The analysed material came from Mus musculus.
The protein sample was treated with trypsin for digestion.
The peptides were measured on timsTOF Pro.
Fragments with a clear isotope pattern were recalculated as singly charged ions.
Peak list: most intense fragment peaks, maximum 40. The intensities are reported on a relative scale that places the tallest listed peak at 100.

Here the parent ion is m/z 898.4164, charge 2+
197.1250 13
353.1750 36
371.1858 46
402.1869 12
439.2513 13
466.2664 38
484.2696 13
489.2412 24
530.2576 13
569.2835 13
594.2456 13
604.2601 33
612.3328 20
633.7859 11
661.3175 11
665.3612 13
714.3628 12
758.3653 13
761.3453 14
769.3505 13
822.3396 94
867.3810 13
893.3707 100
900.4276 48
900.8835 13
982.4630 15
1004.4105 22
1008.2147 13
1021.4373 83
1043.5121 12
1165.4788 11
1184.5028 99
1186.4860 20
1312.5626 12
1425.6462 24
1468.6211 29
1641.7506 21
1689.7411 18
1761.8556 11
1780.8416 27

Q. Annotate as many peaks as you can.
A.
489.2412	y4
604.2601	y5
822.3396	y7
893.3707	y8
1021.4373	y9
1184.5028	y10
1312.5626	y11
1425.6462	y12
371.1858	b3
484.2696	b4
612.3328	b5
1004.4105	y9-17
353.1750	b3-18
466.2664	b4-18
758.3653	b6-17
1043.5121	b9-18

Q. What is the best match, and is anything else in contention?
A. ELQLQYQASMDEQGR
Match confidence: confident

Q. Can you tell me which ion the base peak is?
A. m/z 893.3707 = y8; the last 8 residues (ASMDEQGR), charge 1+.

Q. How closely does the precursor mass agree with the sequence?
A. By calculation the m/z is 898.4176, which means an error of -1.3 ppm.